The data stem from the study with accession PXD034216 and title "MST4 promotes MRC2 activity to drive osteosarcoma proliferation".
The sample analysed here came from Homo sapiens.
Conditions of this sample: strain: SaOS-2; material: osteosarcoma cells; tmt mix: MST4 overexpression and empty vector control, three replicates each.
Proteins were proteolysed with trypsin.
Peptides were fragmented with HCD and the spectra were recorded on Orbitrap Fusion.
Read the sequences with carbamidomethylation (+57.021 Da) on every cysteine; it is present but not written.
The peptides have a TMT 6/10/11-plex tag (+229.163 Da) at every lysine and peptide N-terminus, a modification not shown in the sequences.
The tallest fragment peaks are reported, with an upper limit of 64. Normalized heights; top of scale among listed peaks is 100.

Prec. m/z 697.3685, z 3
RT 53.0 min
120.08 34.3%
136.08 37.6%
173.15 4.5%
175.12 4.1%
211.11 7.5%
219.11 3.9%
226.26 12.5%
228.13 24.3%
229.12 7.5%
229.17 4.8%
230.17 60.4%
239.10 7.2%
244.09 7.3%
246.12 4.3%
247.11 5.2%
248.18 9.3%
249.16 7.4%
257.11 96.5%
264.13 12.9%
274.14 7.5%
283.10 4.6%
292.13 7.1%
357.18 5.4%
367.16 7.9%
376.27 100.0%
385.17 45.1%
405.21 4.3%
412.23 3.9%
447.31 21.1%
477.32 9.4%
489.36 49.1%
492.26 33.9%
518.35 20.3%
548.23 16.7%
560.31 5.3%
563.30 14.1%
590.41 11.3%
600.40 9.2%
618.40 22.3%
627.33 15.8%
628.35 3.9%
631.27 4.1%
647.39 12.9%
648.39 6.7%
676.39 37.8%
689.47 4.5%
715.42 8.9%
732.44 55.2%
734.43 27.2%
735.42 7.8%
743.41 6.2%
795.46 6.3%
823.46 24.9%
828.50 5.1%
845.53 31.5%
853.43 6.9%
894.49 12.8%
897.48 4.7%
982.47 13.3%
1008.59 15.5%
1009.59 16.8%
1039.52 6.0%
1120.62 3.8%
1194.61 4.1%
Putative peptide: FN[+0.9840]ALFAQGNYSEAAK (98%)
Mods: deamidation on N2
Monoisotopic mass: 2089.0886 Da
Explained intensity: 42%
Cleavages seen: 11 of 14
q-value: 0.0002
Protein: Clathrin heavy chain 1 (CLTC, Q00610)
Species: Homo sapiens
Precursor neutral mass: 2089.084 Da
Order not shown by the fragments: F1-N2, Q7-N9
Annotation:
376.27 → y1
447.31 → y2
518.35 → y3
647.39 → y4
734.43 → y5
897.48 → y6
492.26 → b2
563.30 → b3
676.39 → b4
823.46 → b5
894.49 → b6
648.39 → a4
795.46 → a5
120.08 → Imm-F
136.08 → Imm-Y
230.17 → cleaved tag